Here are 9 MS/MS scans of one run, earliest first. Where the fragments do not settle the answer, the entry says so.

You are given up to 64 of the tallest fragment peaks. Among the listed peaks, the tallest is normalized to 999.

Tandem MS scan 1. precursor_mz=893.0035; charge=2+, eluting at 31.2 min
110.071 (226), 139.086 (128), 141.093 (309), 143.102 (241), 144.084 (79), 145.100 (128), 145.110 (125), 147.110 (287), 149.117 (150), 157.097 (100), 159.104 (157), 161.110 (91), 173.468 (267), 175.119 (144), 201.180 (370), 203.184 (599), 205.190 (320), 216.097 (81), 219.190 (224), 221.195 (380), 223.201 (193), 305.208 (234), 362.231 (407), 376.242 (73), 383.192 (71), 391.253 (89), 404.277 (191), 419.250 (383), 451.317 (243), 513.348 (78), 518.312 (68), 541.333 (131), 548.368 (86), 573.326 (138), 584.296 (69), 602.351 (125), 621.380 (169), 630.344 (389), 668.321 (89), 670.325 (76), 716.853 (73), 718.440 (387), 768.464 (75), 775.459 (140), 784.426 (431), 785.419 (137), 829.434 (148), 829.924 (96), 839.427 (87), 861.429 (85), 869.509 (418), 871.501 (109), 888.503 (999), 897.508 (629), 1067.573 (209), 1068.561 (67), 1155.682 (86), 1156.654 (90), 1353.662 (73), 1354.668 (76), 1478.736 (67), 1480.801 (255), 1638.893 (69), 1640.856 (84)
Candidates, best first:
1. [+304.2054]-GGPGGPGLP[+15.9949]GPP[+15.9949]GK[+304.2054] | 75%
Peak annotations: 362.231 is b1 | 391.253 is a2 | 419.250 is b2 | 451.317 is y1 | 573.326 is b4 | 602.351 is a5 | 621.380 is y3 | 630.344 is b5 | 718.440 is y4 | 775.459 is y5 | 784.426 is b7 | 869.509 is a8 | 888.503 is y6 | 897.508 is b8 | 1067.573 is b10 | 1155.682 is y9

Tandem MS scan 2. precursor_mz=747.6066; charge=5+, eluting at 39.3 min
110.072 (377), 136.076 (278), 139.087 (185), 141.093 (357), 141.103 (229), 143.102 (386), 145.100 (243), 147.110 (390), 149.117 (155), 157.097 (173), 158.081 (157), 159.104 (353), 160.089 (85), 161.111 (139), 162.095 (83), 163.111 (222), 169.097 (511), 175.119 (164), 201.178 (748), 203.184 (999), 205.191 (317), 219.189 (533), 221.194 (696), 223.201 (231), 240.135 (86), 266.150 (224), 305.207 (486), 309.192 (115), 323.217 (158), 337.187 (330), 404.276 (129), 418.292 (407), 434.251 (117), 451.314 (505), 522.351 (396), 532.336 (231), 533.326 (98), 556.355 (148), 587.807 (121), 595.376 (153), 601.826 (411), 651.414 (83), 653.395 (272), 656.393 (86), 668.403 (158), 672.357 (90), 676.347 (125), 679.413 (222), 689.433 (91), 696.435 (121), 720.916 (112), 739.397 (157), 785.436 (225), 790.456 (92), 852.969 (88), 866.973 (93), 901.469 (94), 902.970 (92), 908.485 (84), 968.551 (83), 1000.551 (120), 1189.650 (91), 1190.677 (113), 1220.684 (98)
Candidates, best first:
1. [+304.2054]-LNFK[+304.2054]AEEEYPDLSK[+304.2054]HNNHMAK[+304.2054] with an M+2 precursor | 85%
2. [+304.2054]-LNFK[+304.2054]AEEEYPDLSK[+304.2054]HN[+0.9840]NHMAK[+304.2054] with an M+1 precursor | 10%
3. [+304.2054]-LNFK[+304.2054]AEEEYPDLSK[+304.2054]HNN[+0.9840]HMAK[+304.2054] with an M+1 precursor | 5%
Either deamidation, or the instrument picked a heavier isotope.
Modified residues: an iTRAQ 8-plex tag on the N-terminus, an iTRAQ 8-plex tag on K4, an iTRAQ 8-plex tag on K14 and an iTRAQ 8-plex tag on K21; Formula: C138[13C]28H263N43[15N]4O47S; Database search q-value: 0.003; Taxon: Sus scrofa; Order not fixed by the main ion series: A5-E6, P10-N17
Peak annotations (best match): 110.072 is H immonium | 136.076 is Y immonium | 418.292 is b1 | 451.314 is y1 | 522.351 is y2 | 532.336 is b2 | 556.355 is b4++ | 651.414 is a3 | 653.395 is y3 | 656.393 is b6++ | 679.413 is b3 | 720.916 is b7++ | 785.436 is b8++ | 790.456 is y4 | 866.973 is b9++ | 1000.551 is y12++

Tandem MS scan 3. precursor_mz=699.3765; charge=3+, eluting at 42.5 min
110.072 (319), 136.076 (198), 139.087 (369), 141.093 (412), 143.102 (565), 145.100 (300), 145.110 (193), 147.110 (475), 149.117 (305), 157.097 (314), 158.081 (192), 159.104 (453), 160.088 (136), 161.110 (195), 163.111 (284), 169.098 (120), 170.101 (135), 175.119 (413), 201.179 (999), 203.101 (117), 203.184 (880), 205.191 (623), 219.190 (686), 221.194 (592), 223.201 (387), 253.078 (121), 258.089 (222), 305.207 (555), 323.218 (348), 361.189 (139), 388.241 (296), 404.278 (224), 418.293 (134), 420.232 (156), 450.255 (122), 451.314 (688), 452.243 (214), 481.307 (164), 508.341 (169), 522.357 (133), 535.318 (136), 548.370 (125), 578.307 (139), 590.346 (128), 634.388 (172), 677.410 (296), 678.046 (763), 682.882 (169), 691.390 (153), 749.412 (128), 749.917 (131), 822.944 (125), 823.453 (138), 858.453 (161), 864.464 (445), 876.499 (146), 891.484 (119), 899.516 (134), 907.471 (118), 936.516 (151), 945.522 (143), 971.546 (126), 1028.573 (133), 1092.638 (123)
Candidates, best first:
1. [+304.2054]-M[+15.9949]FVLEQEEYK[+304.2054]R | 40%
Peak annotations: 136.076 is Y immonium | 175.119 is y1 | 452.243 is b1 | 535.318 is b2-CH4SO | 634.388 is b3-CH4SO | 678.046 is precursor-CH4SO+++ | 749.412 is y9++ | 749.917 is y9++ isotope | 822.944 is y10++ | 899.516 is y4 | 1028.573 is y5

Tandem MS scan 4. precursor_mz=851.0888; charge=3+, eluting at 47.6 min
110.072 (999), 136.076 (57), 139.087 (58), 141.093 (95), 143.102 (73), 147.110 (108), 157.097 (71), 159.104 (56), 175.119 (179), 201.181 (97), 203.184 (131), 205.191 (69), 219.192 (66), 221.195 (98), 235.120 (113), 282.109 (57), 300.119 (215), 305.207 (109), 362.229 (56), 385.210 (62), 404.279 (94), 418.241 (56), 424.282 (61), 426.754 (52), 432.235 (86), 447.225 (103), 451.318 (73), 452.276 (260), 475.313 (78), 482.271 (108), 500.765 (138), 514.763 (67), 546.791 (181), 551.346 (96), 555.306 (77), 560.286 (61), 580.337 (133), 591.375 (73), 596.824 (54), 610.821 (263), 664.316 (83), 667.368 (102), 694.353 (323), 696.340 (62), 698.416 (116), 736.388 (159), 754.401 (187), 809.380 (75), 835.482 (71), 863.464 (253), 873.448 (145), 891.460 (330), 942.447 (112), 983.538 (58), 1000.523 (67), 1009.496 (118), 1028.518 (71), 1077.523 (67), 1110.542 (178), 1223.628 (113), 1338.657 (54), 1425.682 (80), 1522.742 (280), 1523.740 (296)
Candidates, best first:
1. [+304.2054]-FQSSHHPSDITSLDQYVER with an M+1 precursor | 99%
Modified residues: an iTRAQ 8-plex tag on the N-terminus; Formula: C104[13C]7H168N31[15N]O37; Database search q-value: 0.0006; Order not fixed by the main ion series: S12-L13, Q15-E18
Peak annotations: 110.072 is H immonium | 136.076 is Y immonium | 175.119 is y1 | 235.120 is int HP | 282.109 is int PSD-H2O | 300.119 is int PSD | 424.282 is a1 | 452.276 is b1 | 514.763 is b6++ | 580.337 is b2 | 664.316 is b9++ | 667.368 is b3 | 694.353 is y5 | 736.388 is b4-H2O | 754.401 is b4 | 809.380 is y6 | 863.464 is a5 | 873.448 is b5-H2O | 891.460 is b5 | 942.447 is y16++ | 1000.523 is a6 | 1009.496 is y8 | 1028.518 is b6 | 1110.542 is y9 | 1223.628 is y10 | 1338.657 is y11 | 1425.682 is y12 | 1522.742 is y13 | 1523.740 is b11-H2O

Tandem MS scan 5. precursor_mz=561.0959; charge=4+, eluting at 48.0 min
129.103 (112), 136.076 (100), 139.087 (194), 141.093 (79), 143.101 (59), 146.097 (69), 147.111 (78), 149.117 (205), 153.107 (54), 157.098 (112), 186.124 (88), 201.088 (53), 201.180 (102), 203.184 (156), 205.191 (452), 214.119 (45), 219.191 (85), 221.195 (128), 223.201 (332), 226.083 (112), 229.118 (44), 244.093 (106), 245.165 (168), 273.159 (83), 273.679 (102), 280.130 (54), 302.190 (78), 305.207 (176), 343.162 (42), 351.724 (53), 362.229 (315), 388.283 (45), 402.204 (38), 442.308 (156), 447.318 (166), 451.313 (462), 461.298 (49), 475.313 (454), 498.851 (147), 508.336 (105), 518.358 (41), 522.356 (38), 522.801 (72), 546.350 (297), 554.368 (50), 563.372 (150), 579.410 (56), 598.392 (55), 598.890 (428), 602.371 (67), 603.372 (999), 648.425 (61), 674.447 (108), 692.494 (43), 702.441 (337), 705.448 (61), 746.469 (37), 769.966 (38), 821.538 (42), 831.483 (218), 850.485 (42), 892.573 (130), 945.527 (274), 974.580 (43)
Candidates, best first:
1. [+304.2054]-GLAGVENVAELK[+304.2054]K[+304.2054] with an M+1 precursor | 99%
Modified residues: an iTRAQ 8-plex tag on the N-terminus, an iTRAQ 8-plex tag on K12 and an iTRAQ 8-plex tag on K13; Formula: C79[13C]21H174N25[15N]3O28; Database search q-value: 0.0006; Order not fixed by the main ion series: none
Peak annotations: 129.103 is int GV-CO | 157.098 is int GV | 186.124 is int NV-CO | 201.088 is int AE | 214.119 is int NV | 226.083 is int EN-H2O | 229.118 is int VE | 244.093 is int EN | 362.229 is b1 | 442.308 is y2++ | 447.318 is a2 | 451.313 is y1 | 475.313 is b2 | 498.851 is y3++ | 518.358 is a3 | 546.350 is b3 | 554.368 is y4-H2O++ | 563.372 is y4++ | 598.890 is y5++ | 603.372 is b4 | 648.425 is y6++ | 674.447 is a5 | 702.441 is b5 | 705.448 is y7++ | 746.469 is int AELK[+304.2054] | 769.966 is y8++ | 831.483 is b6 | 945.527 is b7

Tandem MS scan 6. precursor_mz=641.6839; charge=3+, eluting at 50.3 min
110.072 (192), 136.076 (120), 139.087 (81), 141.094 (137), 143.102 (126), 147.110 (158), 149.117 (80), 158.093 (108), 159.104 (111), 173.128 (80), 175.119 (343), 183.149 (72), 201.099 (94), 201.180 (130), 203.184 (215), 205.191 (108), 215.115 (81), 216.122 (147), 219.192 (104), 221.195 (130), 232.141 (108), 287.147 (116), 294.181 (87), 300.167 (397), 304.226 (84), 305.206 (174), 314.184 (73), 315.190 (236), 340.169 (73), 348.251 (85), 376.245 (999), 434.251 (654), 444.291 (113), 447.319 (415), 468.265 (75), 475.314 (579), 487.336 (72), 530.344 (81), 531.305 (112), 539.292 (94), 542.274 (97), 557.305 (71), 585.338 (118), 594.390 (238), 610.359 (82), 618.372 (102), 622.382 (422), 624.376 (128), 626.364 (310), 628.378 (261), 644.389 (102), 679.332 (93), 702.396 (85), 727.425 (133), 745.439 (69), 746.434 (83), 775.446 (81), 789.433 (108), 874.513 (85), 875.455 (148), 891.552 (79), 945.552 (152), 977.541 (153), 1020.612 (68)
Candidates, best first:
1. [+304.2054]-RPEFTLPVHFYGR | 75%
Peak annotations: 110.072 is H immonium | 136.076 is Y immonium | 158.093 is y1-NH3 | 175.119 is y1 | 215.115 is y2-NH3 | 232.141 is y2 | 340.169 is y5++ | 468.265 is b5++ | 542.274 is y4 | 679.332 is y5 | 875.455 is y7

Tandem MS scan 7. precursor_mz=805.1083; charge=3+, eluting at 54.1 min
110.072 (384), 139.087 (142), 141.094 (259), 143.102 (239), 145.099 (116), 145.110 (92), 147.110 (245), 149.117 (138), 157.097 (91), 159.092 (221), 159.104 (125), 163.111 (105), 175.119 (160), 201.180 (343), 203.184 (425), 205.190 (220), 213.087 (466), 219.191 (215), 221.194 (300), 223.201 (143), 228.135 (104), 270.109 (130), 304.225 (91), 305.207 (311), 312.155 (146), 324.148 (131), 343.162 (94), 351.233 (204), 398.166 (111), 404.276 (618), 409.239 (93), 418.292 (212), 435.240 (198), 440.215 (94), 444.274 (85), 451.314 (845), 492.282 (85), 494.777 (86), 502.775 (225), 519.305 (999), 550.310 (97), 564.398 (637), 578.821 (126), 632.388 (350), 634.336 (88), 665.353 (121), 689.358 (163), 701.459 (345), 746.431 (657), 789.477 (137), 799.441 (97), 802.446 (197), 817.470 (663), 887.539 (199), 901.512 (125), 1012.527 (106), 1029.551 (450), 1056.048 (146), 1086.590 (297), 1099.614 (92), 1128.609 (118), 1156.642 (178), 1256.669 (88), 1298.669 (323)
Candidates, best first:
1. [+304.2054]-VDINAPDVQGPDWHLK[+304.2054] with an M+1 precursor | 99%
Modified residues: an iTRAQ 8-plex tag on the N-terminus and an iTRAQ 8-plex tag on K16; Formula: C95[13C]14H170N28[15N]2O31; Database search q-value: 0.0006; Order not fixed by the main ion series: P6-D7, P11-D12
Peak annotations: 110.072 is H immonium | 159.092 is W immonium | 213.087 is int PD | 228.135 is int IN | 270.109 is int GPD | 312.155 is int PDV | 343.162 is int DIN | 351.233 is y3++ | 398.166 is int NAPD | 404.276 is b1 | 444.274 is y4++ | 451.314 is y1 | 519.305 is b2 | 550.310 is y6++ | 564.398 is y2 | 578.821 is y7++ | 632.388 is b3 | 634.336 is y8-NH3++ | 701.459 is y3 | 746.431 is b4 | 789.477 is a5 | 817.470 is b5 | 887.539 is y4 | 1012.527 is b7-NH3 | 1029.551 is b7 | 1099.614 is y6 | 1128.609 is b8 | 1156.642 is y7 | 1256.669 is b9

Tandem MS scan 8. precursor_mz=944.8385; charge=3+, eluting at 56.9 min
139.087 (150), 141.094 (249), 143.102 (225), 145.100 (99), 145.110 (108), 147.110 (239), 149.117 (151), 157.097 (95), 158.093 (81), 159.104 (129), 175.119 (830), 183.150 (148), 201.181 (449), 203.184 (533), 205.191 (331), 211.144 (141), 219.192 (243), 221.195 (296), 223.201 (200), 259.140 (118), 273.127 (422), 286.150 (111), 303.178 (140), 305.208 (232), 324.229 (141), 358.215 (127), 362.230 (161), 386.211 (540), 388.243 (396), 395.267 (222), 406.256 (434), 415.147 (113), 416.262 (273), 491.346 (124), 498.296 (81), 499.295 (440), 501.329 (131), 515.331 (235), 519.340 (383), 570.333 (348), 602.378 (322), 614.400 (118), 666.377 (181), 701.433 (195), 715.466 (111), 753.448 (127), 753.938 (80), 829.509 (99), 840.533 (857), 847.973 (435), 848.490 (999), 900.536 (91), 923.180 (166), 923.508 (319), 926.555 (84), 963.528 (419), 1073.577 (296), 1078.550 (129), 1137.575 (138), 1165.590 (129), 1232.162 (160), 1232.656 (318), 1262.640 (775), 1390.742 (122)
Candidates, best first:
1. [+304.2054]-TLM[+15.9949]LNEDK[+304.2054]PSDDFSVVLQR with an M+1 precursor | 99%
Modified residues: an iTRAQ 8-plex tag on the N-terminus, oxidation on M3 and an iTRAQ 8-plex tag on K8; Formula: C109[13C]14H203N31[15N]2O40S; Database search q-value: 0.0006; Taxon: Sus scrofa; Order not fixed by the main ion series: L4-D7
Peak annotations: 158.093 is y1-NH3 | 175.119 is y1 | 286.150 is y2-NH3 | 303.178 is y2 | 406.256 is b1 | 415.147 is int PSDD | 416.262 is y3 | 491.346 is a2 | 501.329 is b2-H2O | 515.331 is y4 | 519.340 is b2 | 602.378 is b3-CH4SO | 614.400 is y5 | 666.377 is b3 | 701.433 is y6 | 715.466 is b4-CH4SO | 829.509 is b5-CH4SO | 847.973 is y12++ | 848.490 is y7 | 923.180 is precursor-CH4SO+++ | 923.508 is precursor-CH4SO+++ isotope | 963.528 is y8 | 1073.577 is b7-CH4SO | 1078.550 is y9 | 1137.575 is b7 | 1165.590 is y10 | 1262.640 is y11

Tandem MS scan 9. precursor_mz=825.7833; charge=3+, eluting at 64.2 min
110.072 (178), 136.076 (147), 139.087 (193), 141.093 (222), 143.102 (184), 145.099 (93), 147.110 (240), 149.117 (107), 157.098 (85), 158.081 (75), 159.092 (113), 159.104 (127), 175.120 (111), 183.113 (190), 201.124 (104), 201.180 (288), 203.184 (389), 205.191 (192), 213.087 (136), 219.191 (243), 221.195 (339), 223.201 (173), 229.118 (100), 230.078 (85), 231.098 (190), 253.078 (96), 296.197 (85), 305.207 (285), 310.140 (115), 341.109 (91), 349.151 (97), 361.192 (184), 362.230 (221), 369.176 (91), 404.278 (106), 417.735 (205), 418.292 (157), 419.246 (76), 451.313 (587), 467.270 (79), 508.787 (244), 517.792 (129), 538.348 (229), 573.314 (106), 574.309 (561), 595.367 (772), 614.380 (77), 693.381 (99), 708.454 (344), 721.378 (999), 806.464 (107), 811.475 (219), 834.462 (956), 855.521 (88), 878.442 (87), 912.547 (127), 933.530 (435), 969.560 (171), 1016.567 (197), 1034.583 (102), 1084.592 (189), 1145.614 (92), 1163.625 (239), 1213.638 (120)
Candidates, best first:
1. [+304.2054]-GPDFLVTEVEN[+0.9840]GGFLGSK[+304.2054] | 80%
2. [+304.2054]-GPDFLVTEVENGGFLGSK[+304.2054] with an M+1 precursor | 10%
Either deamidation, or the instrument picked a heavier isotope.
Taxon: Sus scrofa
Peak annotations (best match): 183.113 is int VT-H2O | 201.124 is int VT | 213.087 is int PD | 229.118 is int EV | 230.078 is int N[+0.9840]GG | 231.098 is int TE | 362.230 is b1 | 451.313 is y1 | 538.348 is y2 | 574.309 is b3 | 595.367 is y3 | 693.381 is a4 | 708.454 is y4 | 721.378 is b4 | 806.464 is a5 | 834.462 is b5 | 855.521 is y5 | 912.547 is y6 | 933.530 is b6 | 969.560 is y7 | 1016.567 is b7-H2O | 1034.583 is b7 | 1084.592 is y8 | 1145.614 is b8-H2O | 1163.625 is b8 | 1213.638 is y9

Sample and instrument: Material from Sus scrofa domesticus was analysed. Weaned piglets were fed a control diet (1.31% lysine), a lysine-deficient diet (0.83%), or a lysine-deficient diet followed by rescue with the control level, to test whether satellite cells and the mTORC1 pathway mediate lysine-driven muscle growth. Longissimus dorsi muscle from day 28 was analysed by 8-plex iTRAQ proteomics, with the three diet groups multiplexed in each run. Recorded for this sample: run type: fraction series; strain: Duroc x Landrace x Large White crossbred; material: longissimus dorsi skeletal muscle; multiplexed diets: control (1.31% lysine), lysine deficiency (0.83% lysine), lysine rescue, pooled reference; fraction: 14. Protein cleavage by trypsin. Acquired on Orbitrap Fusion with HCD.